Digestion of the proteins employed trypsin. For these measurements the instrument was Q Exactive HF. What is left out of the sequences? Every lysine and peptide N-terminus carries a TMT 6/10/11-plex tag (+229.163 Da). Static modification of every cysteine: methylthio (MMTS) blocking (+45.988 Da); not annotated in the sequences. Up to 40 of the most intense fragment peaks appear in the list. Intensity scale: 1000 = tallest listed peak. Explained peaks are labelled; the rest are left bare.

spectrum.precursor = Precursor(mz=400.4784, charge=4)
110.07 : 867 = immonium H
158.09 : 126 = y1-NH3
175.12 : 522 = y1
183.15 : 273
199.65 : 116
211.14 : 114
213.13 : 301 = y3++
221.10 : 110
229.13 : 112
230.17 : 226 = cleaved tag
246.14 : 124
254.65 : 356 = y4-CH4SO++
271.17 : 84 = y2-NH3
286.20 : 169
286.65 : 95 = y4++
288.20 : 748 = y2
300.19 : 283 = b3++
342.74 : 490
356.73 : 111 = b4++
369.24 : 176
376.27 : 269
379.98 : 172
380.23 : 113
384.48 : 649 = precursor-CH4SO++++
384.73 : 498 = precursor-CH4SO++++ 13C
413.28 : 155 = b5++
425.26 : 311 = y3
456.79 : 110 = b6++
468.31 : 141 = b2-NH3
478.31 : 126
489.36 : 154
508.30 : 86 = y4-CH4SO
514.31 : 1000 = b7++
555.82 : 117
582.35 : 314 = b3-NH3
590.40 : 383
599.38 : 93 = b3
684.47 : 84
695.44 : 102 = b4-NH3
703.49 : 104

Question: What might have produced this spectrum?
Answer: RVNILSDM(ox)HLR, firm

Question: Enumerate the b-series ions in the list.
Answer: b3, b4, b5, b6 and b7.

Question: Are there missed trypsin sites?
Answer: Yes, 1: after R1.